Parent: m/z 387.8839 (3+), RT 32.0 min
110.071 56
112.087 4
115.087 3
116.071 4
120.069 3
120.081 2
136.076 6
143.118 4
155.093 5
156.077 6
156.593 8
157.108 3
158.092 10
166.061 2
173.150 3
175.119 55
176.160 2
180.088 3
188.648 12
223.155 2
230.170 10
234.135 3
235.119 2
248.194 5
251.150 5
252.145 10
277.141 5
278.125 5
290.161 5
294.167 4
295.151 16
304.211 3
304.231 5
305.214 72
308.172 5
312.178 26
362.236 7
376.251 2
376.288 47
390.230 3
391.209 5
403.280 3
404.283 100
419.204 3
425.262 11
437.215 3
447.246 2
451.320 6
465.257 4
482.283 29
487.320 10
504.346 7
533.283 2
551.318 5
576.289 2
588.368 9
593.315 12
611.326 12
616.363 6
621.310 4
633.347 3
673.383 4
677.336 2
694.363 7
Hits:
#1 (+304.21)-VM(+15.99)EGLHR	near certain
Mods: a TMTpro tag on the N-terminus and oxidation on M2 | Formula: C43[13C]7H85N13[15N]2O14S | Calculated monoisotopic mass: 1160.6297 Da | Cleavages seen: 6 of 6 | Source protein: UDP-glucose:glycoprotein glucosyltransferase 1 (Uggt1, Q6P5E4) | Protein's organism: Mus musculus | Precursor neutral mass: 1160.630 Da | Residues whose order the peaks leave open: none
Matched peaks:
110.071 56 immonium H
112.087 4 immonium R-NH3
115.087 3 unknown
116.071 4 unknown
120.069 3 unknown
120.081 2 unknown
136.076 6 unknown
143.118 4 unknown
155.093 5 unknown
156.077 6 unknown
156.593 8 y2++
157.108 3 y1-H2O
158.092 10 y1-NH3
166.061 2 unknown
173.150 3 unknown
175.119 55 y1
176.160 2 unknown
180.088 3 unknown
188.648 12 unknown
223.155 2 int(LH-CO)
230.170 10 unknown
234.135 3 unknown
235.119 2 unknown
248.194 5 unknown
251.150 5 int(LH)
252.145 10 unknown
277.141 5 unknown
278.125 5 unknown
290.161 5 unknown
294.167 4 y2-H2O
295.151 16 y2-NH3
304.211 3 unknown
304.231 5 unknown
305.214 72 whole tag
308.172 5 int(GLH)
312.178 26 y2
362.236 7 unknown
376.251 2 unknown
376.288 47 a1
390.230 3 unknown
391.209 5 unknown
403.280 3 unknown
404.283 100 b1
419.204 3 unknown
425.262 11 y3
437.215 3 int(EGLH)
447.246 2 unknown
451.320 6 unknown
465.257 4 y4-NH3
482.283 29 y4
487.320 10 b2-CH4SO
504.346 7 unknown
533.283 2 unknown
551.318 5 b2
576.289 2 unknown
588.368 9 unknown
593.315 12 y5-H2O
611.326 12 y5
616.363 6 b3-CH4SO
621.310 4 unknown
633.347 3 unknown
673.383 4 b4-CH4SO
677.336 2 unknown
694.363 7 y6-CH4SO

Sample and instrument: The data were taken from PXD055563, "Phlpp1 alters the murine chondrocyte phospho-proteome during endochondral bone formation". The sample comes from Mus musculus. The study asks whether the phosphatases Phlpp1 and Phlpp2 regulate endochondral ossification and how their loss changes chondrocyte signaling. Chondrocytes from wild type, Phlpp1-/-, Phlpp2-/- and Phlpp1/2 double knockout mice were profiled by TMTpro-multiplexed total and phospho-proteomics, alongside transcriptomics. Sample conditions: material: chondrocytes; extract: total protein (unenriched); fraction: 08. Proteolytic enzyme: trypsin. Analysis was carried out on Orbitrap Fusion Lumos.